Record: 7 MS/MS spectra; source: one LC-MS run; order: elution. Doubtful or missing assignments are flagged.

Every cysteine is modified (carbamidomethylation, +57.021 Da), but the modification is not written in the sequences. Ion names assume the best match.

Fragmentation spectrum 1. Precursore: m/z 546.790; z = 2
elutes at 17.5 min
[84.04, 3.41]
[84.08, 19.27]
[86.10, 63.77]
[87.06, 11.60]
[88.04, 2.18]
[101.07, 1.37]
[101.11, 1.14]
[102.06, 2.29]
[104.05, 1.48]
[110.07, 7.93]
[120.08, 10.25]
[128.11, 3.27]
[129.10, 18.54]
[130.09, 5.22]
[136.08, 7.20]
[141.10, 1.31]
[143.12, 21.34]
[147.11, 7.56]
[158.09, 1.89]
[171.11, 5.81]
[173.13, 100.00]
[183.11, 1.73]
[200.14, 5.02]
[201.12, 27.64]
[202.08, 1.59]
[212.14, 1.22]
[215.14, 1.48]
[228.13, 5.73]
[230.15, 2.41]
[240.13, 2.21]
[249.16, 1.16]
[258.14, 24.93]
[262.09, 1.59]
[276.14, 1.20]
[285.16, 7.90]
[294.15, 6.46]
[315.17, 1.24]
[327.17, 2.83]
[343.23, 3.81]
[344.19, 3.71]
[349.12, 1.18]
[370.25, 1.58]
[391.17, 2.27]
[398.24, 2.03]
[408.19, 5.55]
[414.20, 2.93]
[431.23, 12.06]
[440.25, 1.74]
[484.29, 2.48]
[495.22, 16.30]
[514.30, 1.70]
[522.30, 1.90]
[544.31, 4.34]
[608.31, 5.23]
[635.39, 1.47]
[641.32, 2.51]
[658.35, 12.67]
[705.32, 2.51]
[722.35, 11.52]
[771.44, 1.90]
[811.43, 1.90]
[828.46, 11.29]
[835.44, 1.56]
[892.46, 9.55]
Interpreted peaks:
ion	m/z
immonium K-NH3	84.08
immonium L/I	86.10
immonium N	87.06
immonium K	101.11
immonium M	104.05
y1-H2O	129.10
y1-NH3	130.09
int LG-CO	143.12
y1	147.11
int LG	171.11
a2	173.13
b2-H2O	183.11
int IN-CO	200.14
b2	201.12
int SN	202.08
int IN	228.13
a3	230.15
b3-H2O	240.13
b3	258.14
int NM[+15.9949]	262.09
y2-H2O	276.14
int GIN	285.16
y2	294.15
int NIS	315.17
y3-CH4SO	344.19
int SNM[+15.9949]	349.12
y3-NH3	391.17
int LGIN	398.24
y3	408.19
y4-CH4SO	431.23
y4	495.22
y5-CH4SO	544.31
y5	608.31
y6-CH4SO	658.35
y6-NH3	705.32
y6	722.35
y7-CH4SO	771.44
y8-CH4SO	828.46
y7	835.44
y8	892.46
Peptide: SLGINISNM[+15.9949]K (prob. 0.99)
Matched intensity: 87%; Protein match: 40S ribosomal protein S17, putative (PF3D7_1242700, Q8I502); Residues: 108-117; Species: Plasmodium falciparum

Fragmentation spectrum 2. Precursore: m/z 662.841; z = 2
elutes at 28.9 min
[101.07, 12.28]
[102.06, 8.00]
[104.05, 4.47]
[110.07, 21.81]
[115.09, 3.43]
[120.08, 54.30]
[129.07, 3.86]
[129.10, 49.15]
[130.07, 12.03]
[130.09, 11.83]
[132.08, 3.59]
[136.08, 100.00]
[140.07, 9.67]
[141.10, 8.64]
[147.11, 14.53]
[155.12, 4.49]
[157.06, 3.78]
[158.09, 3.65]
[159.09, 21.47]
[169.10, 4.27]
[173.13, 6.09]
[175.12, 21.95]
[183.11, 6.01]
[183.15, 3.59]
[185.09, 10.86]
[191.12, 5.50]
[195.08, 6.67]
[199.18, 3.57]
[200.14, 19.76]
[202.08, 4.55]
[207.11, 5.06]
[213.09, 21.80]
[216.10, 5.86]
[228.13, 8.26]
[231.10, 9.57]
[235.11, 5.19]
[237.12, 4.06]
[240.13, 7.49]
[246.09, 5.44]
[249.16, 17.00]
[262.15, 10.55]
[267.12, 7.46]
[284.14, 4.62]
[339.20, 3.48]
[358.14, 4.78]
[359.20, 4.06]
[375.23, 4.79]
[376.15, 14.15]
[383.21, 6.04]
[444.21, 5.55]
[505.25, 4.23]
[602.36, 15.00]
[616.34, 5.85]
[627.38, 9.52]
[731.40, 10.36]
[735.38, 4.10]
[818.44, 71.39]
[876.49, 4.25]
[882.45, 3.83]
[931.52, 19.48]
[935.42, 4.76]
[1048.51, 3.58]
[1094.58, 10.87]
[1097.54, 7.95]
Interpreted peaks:
ion	m/z
a1	102.06
immonium Y	136.08
y1-NH3	158.09
y1	175.12
int NL-CO	200.14
b2-H2O	213.09
int NL	228.13
b2	231.10
y2	262.15
y3	375.23
b3-H2O	376.15
int ISEN	444.21
y5	602.36
y6	731.40
y7	818.44
y8	931.52
y9	1094.58
Peptide: ETYISENLISR (prob. 0.99)
Matched intensity: 46%; Protein match: Ring-infected erythrocyte surface antigen (PF3D7_1149200, Q8IHN1); Residues: 706-716; Species: Plasmodium falciparum

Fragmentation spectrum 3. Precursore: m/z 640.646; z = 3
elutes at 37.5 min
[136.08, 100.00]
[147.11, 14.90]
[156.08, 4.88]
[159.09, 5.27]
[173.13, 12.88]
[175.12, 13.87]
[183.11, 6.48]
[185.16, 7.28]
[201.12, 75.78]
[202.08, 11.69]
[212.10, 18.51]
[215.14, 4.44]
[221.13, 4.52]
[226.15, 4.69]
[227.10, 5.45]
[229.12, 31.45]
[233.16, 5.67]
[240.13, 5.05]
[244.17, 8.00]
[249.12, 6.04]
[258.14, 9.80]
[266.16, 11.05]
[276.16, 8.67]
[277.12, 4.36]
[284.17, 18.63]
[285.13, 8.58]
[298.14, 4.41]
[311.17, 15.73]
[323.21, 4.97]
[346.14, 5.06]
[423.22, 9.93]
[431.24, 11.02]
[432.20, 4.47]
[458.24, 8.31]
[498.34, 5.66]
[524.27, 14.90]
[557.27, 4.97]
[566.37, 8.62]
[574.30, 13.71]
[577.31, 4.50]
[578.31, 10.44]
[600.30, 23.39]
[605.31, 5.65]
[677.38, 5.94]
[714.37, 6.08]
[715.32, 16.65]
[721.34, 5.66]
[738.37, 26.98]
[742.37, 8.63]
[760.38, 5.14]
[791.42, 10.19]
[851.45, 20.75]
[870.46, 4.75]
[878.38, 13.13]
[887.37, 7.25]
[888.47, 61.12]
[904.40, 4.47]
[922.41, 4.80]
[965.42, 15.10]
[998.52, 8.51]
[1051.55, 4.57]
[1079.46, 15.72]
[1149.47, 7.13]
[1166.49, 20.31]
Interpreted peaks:
ion	m/z
y1	147.11
y2-H2O	258.14
y2	276.16
y3	423.22
y4	524.27
b5-NH3	557.27
b5	574.30
y10 2+	600.30
b6	721.34
y6	738.37
y7	851.45
b8-H2O	904.40
b8	922.41
y8	998.52
Peptide: KSMNIM[+15.9949]NSFLVDTFEK (prob. 0.99)
Matched intensity: 20%; Protein match: Histone H2B (PF3D7_1105100, Q8IIV1); Residues: 50-65; Species: Plasmodium falciparum

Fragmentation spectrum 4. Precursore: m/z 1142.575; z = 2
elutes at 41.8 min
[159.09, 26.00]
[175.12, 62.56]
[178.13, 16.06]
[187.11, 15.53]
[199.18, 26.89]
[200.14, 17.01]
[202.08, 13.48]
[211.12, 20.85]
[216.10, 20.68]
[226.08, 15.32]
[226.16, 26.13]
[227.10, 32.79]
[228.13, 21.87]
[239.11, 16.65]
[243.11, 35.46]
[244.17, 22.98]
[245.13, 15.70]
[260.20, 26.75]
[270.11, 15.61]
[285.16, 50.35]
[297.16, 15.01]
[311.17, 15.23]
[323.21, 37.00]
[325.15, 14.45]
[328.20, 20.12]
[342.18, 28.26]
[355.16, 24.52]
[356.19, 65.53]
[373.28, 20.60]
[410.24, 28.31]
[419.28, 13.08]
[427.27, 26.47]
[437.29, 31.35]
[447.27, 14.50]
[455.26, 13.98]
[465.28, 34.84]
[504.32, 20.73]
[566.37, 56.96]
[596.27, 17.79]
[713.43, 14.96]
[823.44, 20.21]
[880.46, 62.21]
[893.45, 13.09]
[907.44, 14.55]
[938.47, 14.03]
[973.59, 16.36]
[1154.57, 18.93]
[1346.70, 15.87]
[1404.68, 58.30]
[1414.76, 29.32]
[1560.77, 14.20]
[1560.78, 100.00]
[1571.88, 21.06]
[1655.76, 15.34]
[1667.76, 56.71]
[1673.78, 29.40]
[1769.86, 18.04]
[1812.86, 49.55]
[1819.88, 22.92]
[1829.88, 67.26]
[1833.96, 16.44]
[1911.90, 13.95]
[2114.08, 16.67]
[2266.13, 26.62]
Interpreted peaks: no ion series assigned
Peptide: no reliable match

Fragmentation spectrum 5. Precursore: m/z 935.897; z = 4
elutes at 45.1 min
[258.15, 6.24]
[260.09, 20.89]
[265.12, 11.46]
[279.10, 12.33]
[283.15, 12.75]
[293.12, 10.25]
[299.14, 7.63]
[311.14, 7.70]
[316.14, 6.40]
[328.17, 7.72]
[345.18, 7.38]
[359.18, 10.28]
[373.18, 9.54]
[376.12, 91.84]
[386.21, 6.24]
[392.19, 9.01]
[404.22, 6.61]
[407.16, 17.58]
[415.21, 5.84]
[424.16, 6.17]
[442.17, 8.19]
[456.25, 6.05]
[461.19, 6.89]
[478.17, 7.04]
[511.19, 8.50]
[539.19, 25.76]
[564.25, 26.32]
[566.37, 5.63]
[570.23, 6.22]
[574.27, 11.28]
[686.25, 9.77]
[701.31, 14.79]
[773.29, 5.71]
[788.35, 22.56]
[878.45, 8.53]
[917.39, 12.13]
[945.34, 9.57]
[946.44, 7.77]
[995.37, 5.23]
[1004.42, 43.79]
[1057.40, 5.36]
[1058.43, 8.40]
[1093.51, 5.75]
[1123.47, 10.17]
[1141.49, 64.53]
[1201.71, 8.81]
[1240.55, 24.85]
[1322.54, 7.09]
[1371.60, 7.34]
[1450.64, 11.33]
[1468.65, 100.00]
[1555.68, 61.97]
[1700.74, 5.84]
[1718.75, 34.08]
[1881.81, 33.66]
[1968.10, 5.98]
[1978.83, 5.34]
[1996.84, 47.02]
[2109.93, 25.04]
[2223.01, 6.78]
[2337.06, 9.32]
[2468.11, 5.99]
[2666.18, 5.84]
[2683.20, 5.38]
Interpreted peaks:
ion	m/z
y2-H2O	258.15
int SGD	260.09
int EY-CO	265.12
int DY	279.10
int YF-CO	283.15
int EY	293.12
int YF	311.14
int SPM	316.14
int PMV	328.17
int MNL	359.18
int SGDI	373.18
b3	376.12
y3-H2O	386.21
int LDY	392.19
y3	404.22
int FSGD	407.16
int SPMV	415.21
int MEY	424.16
int DYY	442.17
int NLLD	456.25
int SQMN	461.19
a4	511.19
b4	539.19
y4	564.25
b5	686.25
y5	701.31
b6	773.29
y6	788.35
y7	917.39
b8	945.34
y8	1004.42
b9	1058.43
y9-H2O	1123.47
y9	1141.49
y10	1240.55
y11	1371.60
y12-H2O	1450.64
y12	1468.65
y13	1555.68
y14-H2O	1700.74
y14	1718.75
y15	1881.81
y16-H2O	1978.83
y16	1996.84
y17	2109.93
y18	2223.01
y19	2337.06
y20	2468.11
y22-NH3	2666.18
y22	2683.20
Peptide: DMEYFSGDISQMNLLDYYSPMVHSESHCQEK (prob. 0.98)
Matched intensity: 90%; Protein match: High molecular weight rhoptry protein 2 (RhopH2, C0H571); Residues: 1083-1113; Species: Plasmodium falciparum

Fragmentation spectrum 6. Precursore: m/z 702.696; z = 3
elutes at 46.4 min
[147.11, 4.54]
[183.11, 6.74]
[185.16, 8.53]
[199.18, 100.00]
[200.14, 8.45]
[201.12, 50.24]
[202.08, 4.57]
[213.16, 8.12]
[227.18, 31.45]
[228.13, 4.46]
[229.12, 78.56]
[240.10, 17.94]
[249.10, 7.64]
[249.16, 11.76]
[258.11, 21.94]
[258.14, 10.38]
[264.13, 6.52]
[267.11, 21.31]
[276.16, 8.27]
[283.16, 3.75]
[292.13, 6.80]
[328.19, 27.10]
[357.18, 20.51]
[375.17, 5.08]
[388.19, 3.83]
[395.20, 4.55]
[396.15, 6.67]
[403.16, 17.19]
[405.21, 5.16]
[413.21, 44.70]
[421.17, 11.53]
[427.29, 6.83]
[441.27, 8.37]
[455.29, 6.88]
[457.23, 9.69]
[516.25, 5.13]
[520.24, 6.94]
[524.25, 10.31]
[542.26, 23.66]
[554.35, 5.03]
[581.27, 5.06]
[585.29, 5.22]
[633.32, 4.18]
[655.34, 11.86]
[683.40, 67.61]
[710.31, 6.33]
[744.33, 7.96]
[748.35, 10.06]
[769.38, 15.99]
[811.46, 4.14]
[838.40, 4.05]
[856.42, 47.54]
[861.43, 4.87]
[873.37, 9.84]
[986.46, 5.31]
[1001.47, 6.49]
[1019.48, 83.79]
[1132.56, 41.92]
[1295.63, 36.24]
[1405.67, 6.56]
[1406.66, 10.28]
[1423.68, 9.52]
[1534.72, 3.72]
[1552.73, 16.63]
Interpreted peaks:
ion	m/z
y1	147.11
int LV-CO	185.16
a2	199.18
int NI-CO	200.14
int LD-CO	201.12
int SN	202.08
int LV	213.16
b2	227.18
int NI	228.13
int LD	229.12
int EQ-H2O	240.10
int EH-H2O	249.10
int EQ	258.11
y2-H2O	258.14
int QY-CO	264.13
int EH	267.11
y2	276.16
int QY	292.13
int DLV	328.19
int VEQ	357.18
y3-H2O	395.20
int EHE	396.15
int EQY-H2O	403.16
int QYI	405.21
y3	413.21
int EQY	421.17
a4	427.29
int LDLV	441.27
b4	455.29
int DLVE	457.23
int VEQY	520.24
y4-H2O	524.25
y4	542.26
b5	554.35
y5	655.34
b6	683.40
y6	769.38
b7	811.46
y7-H2O	838.40
y7	856.42
y8-H2O	1001.47
y8	1019.48
y9	1132.56
y10	1295.63
y11-H2O	1405.67
y11-NH3	1406.66
y11	1423.68
y12-H2O	1534.72
y12	1552.73
Peptide: LLDLVEQYIYSNIEHEK (prob. 0.99)
Matched intensity: 91%; Protein match: Uncharacterized protein (PF3D7_1149400, Q8IHM9); Residues: 141-157; Species: Plasmodium falciparum

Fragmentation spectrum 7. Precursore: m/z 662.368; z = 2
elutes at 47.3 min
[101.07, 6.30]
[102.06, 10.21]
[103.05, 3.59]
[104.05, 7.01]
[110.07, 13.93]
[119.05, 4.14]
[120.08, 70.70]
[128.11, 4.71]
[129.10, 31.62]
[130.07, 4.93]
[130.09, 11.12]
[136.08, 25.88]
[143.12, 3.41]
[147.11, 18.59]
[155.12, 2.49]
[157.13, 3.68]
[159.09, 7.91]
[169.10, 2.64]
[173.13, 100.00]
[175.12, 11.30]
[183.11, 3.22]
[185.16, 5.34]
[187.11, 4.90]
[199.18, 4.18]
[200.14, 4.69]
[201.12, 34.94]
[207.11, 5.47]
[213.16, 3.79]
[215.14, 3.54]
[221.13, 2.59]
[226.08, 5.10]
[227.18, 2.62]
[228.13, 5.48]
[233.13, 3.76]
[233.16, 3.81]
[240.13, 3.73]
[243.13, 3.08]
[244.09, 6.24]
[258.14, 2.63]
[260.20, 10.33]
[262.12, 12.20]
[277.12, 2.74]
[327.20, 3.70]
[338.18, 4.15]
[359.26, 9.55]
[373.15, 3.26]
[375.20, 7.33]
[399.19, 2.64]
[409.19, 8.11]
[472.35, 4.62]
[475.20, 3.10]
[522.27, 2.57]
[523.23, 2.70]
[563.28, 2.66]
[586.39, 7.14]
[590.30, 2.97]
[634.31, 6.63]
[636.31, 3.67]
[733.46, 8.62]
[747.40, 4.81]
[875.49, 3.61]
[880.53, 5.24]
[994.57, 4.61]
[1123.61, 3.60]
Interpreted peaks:
ion	m/z
immonium E	102.06
immonium F	120.08
y1-H2O	129.10
y1-NH3	130.09
y1	147.11
a2	173.13
b2-H2O	183.11
int IV-CO	185.16
int NI-CO	200.14
b2	201.12
int IV	213.16
int LE-CO	215.14
int EN-H2O	226.08
int NI	228.13
int LE	243.13
int EN	244.09
y2	260.20
int NF	262.12
int NIV	327.20
y3	359.26
int FNI	375.20
int NFF	409.19
y4	472.35
int FFNI	522.27
int NFFN	523.23
y5	586.39
y6	733.46
y7	880.53
y8	994.57
y9	1123.61
Peptide: SLENFFNIVLK (prob. 0.99)
Matched intensity: 70%; Protein match: Protein pelota homolog (PF3D7_0722100, Q8I6Z3); Residues: 181-191; Species: Plasmodium falciparum

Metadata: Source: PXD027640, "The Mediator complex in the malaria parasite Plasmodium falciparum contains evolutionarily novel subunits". The biological source of the sample is Plasmodium falciparum 3D7. Sample conditions: strain: 3D7; genotype: PfMed31 HA-tagged; treatment: bait: PfMed31-HA. The peptides come from proteins digested with trypsin. Measured on Q Exactive.